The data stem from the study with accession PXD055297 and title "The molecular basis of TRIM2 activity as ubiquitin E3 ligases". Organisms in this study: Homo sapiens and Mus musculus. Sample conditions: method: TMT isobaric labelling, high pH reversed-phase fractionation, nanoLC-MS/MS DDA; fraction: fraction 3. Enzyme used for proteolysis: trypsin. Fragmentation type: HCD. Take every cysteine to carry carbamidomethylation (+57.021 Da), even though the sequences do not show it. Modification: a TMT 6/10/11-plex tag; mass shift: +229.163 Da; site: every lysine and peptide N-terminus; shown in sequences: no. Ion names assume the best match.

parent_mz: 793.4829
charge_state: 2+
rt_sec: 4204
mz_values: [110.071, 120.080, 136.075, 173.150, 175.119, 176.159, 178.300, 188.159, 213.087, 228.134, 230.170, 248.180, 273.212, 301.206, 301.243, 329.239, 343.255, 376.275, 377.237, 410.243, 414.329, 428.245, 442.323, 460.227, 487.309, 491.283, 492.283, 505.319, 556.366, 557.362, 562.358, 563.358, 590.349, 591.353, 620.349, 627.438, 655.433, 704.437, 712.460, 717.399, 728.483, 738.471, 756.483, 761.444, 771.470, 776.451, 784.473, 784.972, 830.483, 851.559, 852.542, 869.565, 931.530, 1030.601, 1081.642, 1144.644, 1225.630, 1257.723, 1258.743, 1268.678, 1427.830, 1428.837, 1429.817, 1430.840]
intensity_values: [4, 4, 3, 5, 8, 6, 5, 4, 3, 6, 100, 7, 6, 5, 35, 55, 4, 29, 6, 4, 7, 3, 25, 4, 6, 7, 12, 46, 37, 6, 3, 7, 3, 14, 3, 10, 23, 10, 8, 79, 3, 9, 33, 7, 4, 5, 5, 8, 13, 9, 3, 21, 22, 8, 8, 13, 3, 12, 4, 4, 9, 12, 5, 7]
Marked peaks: [(376.28, "y(1)"), (505.32, "y(2)"), (620.35, "y(3)"), (717.40, "y(4)"), (830.48, "y(5)"), (931.53, "y(6)"), (1030.60, "y(7)"), (1144.64, "y(8)"), (1257.72, "y(9)"), (329.24, "b(1)"), (442.32, "b(2)"), (556.37, "b(3)"), (655.43, "b(4)"), (756.48, "b(5)"), (869.57, "b(6)"), (1081.64, "b(8)"), (487.31, "y(2)-18"), (738.47, "b(5)-18"), (851.56, "b(6)-18"), (852.54, "b(6)-17"), (301.24, "a(1)"), (414.33, "a(2)"), (627.44, "a(4)"), (728.48, "a(5)"), (784.47, "parent-18^2"), (784.97, "parent-17^2"), (213.09, "internal PD"), (228.13, "internal IN"), (230.17, "tag ion")]
Sequence: VINVTLPDEK
Certainty: 0.99
Not ruled out: none in contention
Modifications: only the fixed ones
Elemental formula: C66[13C]8H126N14[15N]2O21
Monoisotopic mass: 1584.9493 Da
Precursor mass error: +1.3 ppm
Share of listed intensity explained: 75%
Backbone bonds with an ion: 9 of 9
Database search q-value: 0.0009
Neutral mass: 1584.951 Da
Order not shown by the fragments: none